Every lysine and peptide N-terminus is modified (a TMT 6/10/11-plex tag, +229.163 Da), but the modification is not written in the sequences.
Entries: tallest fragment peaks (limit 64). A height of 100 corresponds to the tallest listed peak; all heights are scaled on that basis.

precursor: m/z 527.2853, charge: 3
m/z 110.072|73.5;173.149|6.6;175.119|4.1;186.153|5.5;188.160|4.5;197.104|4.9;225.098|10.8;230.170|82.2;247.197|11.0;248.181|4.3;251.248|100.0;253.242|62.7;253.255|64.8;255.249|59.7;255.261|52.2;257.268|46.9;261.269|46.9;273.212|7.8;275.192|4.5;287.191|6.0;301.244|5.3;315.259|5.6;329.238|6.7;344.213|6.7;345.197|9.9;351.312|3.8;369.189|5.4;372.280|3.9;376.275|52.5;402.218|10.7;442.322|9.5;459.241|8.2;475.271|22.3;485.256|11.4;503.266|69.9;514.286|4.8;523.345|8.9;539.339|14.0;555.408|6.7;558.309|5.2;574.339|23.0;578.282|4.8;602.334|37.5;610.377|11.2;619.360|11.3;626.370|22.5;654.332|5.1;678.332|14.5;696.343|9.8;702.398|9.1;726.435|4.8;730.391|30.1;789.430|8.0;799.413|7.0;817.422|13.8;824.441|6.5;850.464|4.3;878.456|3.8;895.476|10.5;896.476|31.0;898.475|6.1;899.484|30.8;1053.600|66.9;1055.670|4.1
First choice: DGTVQSH[+15.9949]SFK (prob. 35%)
Annotation: 376.275 -> y1 +K; 523.345 -> y2 +F; 610.377 -> y3 +S; 850.464 -> y5 +SH[+15.9949]; 345.197 -> b1 +D; 402.218 -> b2 +G; 503.266 -> b3 +T; 602.334 -> b4 +V; 730.391 -> b5 +Q; 817.422 -> b6 +S; 485.256 -> b3-H2O; 799.413 -> b6-H2O; 475.271 -> a3; 574.339 -> a4; 702.398 -> a5; 789.430 -> a6; 110.072 -> imm H; 230.170 -> tag ion

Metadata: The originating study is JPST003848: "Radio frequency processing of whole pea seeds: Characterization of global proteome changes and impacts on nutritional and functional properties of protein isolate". Taxonomy: Lathyrus oleraceus subsp. oleraceus. The sample: material: seed protein isolate. Proteolysis: trypsin. Measurements were performed with Q Exactive as the instrument.